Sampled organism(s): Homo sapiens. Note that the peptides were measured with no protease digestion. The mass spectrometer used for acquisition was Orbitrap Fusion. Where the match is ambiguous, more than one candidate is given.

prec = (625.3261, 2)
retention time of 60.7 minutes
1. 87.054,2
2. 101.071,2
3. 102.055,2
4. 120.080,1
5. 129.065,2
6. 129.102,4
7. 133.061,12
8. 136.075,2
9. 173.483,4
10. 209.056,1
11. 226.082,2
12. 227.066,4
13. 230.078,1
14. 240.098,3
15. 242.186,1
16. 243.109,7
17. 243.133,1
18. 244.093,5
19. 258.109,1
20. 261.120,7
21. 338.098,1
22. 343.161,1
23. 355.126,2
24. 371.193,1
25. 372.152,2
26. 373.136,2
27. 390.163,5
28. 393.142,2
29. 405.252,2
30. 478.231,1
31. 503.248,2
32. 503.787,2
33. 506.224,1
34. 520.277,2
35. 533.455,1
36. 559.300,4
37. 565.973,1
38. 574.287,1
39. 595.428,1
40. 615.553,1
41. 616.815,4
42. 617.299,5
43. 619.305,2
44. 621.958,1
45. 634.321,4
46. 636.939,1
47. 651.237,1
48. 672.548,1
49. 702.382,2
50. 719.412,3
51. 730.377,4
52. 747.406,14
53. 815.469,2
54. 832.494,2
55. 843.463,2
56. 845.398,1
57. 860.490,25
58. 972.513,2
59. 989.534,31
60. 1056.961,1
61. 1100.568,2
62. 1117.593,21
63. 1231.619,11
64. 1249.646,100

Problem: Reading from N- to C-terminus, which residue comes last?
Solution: Asparagine, N.

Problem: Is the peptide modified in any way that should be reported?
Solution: Modifications to report: none.

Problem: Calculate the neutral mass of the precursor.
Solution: The m/z less the proton mass (1.00728), all multiplied by 2, is 1248.638 Da.

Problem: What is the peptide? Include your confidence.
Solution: KLYDNLLEQN 0.99

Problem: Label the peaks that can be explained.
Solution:
- 133.061: y1
- 261.120: y2
- 390.163: y3
- 503.248: y4
- 730.377: y6
- 845.398: y7
- 242.186: b2
- 405.252: b3
- 520.277: b4
- 634.321: b5
- 747.406: b6
- 860.490: b7
- 989.534: b8
- 1117.593: b9
- 559.300: b9++
- 243.109: y2-H2O
- 244.093: y2-NH3
- 372.152: y3-H2O
- 373.136: y3-NH3
- 617.299: b5-NH3
- 843.463: b7-NH3
- 972.513: b8-NH3
- 1100.568: b9-NH3
- 719.412: a6
- 832.494: a7
- 616.815: prec-NH3++
- 1249.646: prec
- 230.078: int(DN)
- 240.098: int(EQ-H2O)
- 243.133: int(LE)
- 258.109: int(EQ)
- 343.161: int(DNL)
- 371.193: int(LEQ)
- 393.142: int(YDN)
- 506.224: int(LYDN)
- 87.054: immonium N
- 101.071: immonium Q
- 102.055: immonium E
- 136.075: immonium Y

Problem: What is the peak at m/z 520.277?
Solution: The signal at m/z 520.277 corresponds to b4, namely the first 4 residues (KLYD), charge 1+.